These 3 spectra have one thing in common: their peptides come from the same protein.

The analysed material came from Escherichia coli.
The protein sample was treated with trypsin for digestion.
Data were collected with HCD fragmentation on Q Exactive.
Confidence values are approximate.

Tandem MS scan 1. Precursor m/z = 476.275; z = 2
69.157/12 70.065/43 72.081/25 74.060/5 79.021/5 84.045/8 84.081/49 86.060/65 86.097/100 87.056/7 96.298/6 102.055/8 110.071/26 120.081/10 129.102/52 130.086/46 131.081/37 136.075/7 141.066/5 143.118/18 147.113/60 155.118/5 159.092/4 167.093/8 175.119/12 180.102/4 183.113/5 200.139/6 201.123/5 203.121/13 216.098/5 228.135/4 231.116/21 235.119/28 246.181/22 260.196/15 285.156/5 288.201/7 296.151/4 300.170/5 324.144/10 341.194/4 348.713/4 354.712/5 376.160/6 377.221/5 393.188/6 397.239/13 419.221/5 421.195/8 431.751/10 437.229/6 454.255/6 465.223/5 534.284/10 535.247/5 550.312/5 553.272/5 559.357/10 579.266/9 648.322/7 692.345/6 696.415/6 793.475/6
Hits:
* [Carbamidomethyl]-TPHWLIK [very likely]
Interpreted peaks:
69.157/12 [none] 70.065/43 [imm. P] 72.081/25 [none] 74.060/5 [imm. T] 79.021/5 [none] 84.045/8 [none] 84.081/49 [imm. K-NH3] 86.060/65 [none] 86.097/100 [imm. L/I] 87.056/7 [none] 96.298/6 [none] 102.055/8 [none] 110.071/26 [imm. H] 120.081/10 [none] 129.102/52 [y1-H2O] 130.086/46 [y1-NH3] 131.081/37 [a1] 136.075/7 [none] 141.066/5 [none] 143.118/18 [none] 147.113/60 [y1] 155.118/5 [none] 159.092/4 [imm. W] 167.093/8 [none] 175.119/12 [none] 180.102/4 [none] 183.113/5 [none] 200.139/6 [none] 201.123/5 [none] 203.121/13 [none] 216.098/5 [none] 228.135/4 [a2] 231.116/21 [none] 235.119/28 [internal PH] 246.181/22 [none] 260.196/15 [y2] 285.156/5 [none] 288.201/7 [none] 296.151/4 [internal HW-CO] 300.170/5 [internal WL] 324.144/10 [internal HW] 341.194/4 [none] 348.713/4 [y5++] 354.712/5 [none] 376.160/6 [none] 377.221/5 [none] 393.188/6 [b3] 397.239/13 [y6++] 419.221/5 [none] 421.195/8 [internal PHW] 431.751/10 [none] 437.229/6 [internal HWL] 454.255/6 [none] 465.223/5 [none] 534.284/10 [internal PHWL] 535.247/5 [none] 550.312/5 [internal HWLI] 553.272/5 [none] 559.357/10 [y4] 579.266/9 [b4] 648.322/7 [none] 692.345/6 [b5] 696.415/6 [y5] 793.475/6 [y6]

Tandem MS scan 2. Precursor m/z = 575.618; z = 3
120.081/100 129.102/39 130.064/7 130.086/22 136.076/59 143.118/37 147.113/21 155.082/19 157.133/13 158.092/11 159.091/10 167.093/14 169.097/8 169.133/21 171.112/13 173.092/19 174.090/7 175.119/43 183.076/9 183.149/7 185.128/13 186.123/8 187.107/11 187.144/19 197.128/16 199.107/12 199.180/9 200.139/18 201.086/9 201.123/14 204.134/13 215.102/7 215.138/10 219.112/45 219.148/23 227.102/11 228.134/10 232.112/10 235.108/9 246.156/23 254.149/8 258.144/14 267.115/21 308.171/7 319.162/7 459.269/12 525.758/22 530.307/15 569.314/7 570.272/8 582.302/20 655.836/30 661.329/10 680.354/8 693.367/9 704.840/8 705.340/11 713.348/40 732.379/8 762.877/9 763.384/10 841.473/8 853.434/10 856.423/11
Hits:
* EAVDFLH[Carbamidomethyl]YYAGQVR [very likely]
Interpreted peaks:
120.081/100 [imm. F] 129.102/39 [none] 130.064/7 [none] 130.086/22 [none] 136.076/59 [imm. Y] 143.118/37 [none] 147.113/21 [none] 155.082/19 [none] 157.133/13 [none] 158.092/11 [y1-NH3] 159.091/10 [none] 167.093/14 [none] 169.097/8 [none] 169.133/21 [none] 171.112/13 [none] 173.092/19 [a2] 174.090/7 [none] 175.119/43 [y1] 183.076/9 [b2-H2O] 183.149/7 [none] 185.128/13 [none] 186.123/8 [none] 187.107/11 [none] 187.144/19 [none] 197.128/16 [none] 199.107/12 [none] 199.180/9 [none] 200.139/18 [none] 201.086/9 [b2] 201.123/14 [none] 204.134/13 [none] 215.102/7 [none] 215.138/10 [none] 219.112/45 [none] 219.148/23 [none] 227.102/11 [none] 228.134/10 [none] 232.112/10 [none] 235.108/9 [none] 246.156/23 [none] 254.149/8 [none] 258.144/14 [none] 267.115/21 [none] 308.171/7 [none] 319.162/7 [none] 459.269/12 [y4] 525.758/22 [y8++] 530.307/15 [y5] 569.314/7 [none] 570.272/8 [none] 582.302/20 [y9++] 655.836/30 [y10++] 661.329/10 [none] 680.354/8 [none] 693.367/9 [y6] 704.840/8 [y11-NH3++] 705.340/11 [y11-NH3++ 13C] 713.348/40 [y11++] 732.379/8 [none] 762.877/9 [y12++] 763.384/10 [y12++ 13C] 841.473/8 [none] 853.434/10 [none] 856.423/11 [y7]

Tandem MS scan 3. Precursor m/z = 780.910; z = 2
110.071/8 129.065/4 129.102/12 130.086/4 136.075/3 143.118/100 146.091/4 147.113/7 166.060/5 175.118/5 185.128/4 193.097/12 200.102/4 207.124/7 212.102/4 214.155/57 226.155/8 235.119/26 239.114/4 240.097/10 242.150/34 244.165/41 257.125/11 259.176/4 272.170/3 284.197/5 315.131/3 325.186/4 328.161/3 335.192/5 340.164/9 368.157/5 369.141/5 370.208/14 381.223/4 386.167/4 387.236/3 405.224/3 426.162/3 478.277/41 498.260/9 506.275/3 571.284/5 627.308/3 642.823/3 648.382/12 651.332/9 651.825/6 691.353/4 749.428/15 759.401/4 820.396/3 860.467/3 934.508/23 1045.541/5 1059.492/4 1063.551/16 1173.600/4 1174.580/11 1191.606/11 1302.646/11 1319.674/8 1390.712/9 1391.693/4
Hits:
* [Carbamidomethyl]-LAQQEGQTGLPHPK [very likely]
Interpreted peaks:
110.071/8 [imm. H] 129.065/4 [none] 129.102/12 [y1-H2O] 130.086/4 [y1-NH3] 136.075/3 [none] 143.118/100 [a1] 146.091/4 [none] 147.113/7 [y1] 166.060/5 [none] 175.118/5 [none] 185.128/4 [none] 193.097/12 [none] 200.102/4 [internal AQ] 207.124/7 [internal PH-CO] 212.102/4 [none] 214.155/57 [a2] 226.155/8 [y2-H2O] 235.119/26 [internal PH] 239.114/4 [none] 240.097/10 [none] 242.150/34 [b2] 244.165/41 [y2] 257.125/11 [internal QQ] 259.176/4 [none] 272.170/3 [none] 284.197/5 [none] 315.131/3 [internal QEG] 325.186/4 [none] 328.161/3 [internal AQQ] 335.192/5 [none] 340.164/9 [none] 368.157/5 [internal QQE-H2O] 369.141/5 [none] 370.208/14 [b3] 381.223/4 [y3] 386.167/4 [internal QQE] 387.236/3 [none] 405.224/3 [internal GLPH] 426.162/3 [none] 478.277/41 [y4] 498.260/9 [none] 506.275/3 [none] 571.284/5 [none] 627.308/3 [b5] 642.823/3 [none] 648.382/12 [y6] 651.332/9 [y12-H2O++] 651.825/6 [y12-NH3++] 691.353/4 [none] 749.428/15 [y7] 759.401/4 [none] 820.396/3 [none] 860.467/3 [y8-NH3] 934.508/23 [y9] 1045.541/5 [y10-H2O] 1059.492/4 [none] 1063.551/16 [y10] 1173.600/4 [y11-H2O] 1174.580/11 [y11-NH3] 1191.606/11 [y11] 1302.646/11 [y12-NH3] 1319.674/8 [y12] 1390.712/9 [y13] 1391.693/4 [none]

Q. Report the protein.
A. Bifunctional protein PutA (putA, P09546).

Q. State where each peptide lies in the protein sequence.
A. TPHWLIK (28-34), LAQQEGQTGLPHPK (591-604), EAVDFLHYYAGQVR (745-758).

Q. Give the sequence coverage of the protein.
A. 3% of the sequence (35 out of 1320 residues).